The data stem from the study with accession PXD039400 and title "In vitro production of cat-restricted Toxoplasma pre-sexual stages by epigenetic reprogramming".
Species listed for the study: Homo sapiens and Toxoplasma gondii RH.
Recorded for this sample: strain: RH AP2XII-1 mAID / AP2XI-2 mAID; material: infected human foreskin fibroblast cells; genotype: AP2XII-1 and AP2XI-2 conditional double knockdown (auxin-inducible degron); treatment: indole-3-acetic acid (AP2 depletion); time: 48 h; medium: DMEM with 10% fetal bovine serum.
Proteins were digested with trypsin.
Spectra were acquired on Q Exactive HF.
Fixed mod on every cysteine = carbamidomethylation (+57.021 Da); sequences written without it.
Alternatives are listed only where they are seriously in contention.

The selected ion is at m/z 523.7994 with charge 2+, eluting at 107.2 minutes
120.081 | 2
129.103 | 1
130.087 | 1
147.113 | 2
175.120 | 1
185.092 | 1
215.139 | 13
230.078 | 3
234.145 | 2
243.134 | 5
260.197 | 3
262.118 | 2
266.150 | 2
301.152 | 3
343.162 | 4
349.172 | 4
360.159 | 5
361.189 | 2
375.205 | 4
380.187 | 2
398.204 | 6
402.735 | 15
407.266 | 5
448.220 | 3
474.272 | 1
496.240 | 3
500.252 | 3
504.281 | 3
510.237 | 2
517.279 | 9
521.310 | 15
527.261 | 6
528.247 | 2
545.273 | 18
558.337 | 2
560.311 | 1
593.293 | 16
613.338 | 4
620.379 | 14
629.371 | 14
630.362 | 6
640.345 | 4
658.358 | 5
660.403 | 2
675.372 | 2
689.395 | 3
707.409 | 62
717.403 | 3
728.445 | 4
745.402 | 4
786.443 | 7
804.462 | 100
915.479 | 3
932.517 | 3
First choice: IEPSVNFLK
Certainty: very strong
Modified residues: none | Share of listed intensity explained: 70% | Protein: Vesicular integral-membrane protein VIP36 (LMAN2, Q12907) | Protein positions: 292-300 | Taxon: Homo sapiens | Neutral mass: 1045.584 Da
Marked peaks:
m/z 147.113: y1
m/z 260.197: y2
m/z 407.266: y3
m/z 521.310: y4
m/z 620.379: y5
m/z 707.409: y6
m/z 804.462: y7
m/z 402.735: y7^2
m/z 243.134: b2
m/z 129.103: y1-H2O
m/z 130.087: y1-NH3
m/z 504.281: y4-NH3
m/z 689.395: y6-H2O
m/z 215.139: a2
m/z 185.092: int. PS
m/z 262.118: int. NF
m/z 301.152: int. SVN
m/z 361.189: int. VNF
m/z 375.205: int. NFL
m/z 398.204: int. PSVN
m/z 448.220: int. SVNF
m/z 474.272: int. VNFL
m/z 545.273: int. PSVNF
m/z 658.358: int. PSVNFL
m/z 120.081: imm F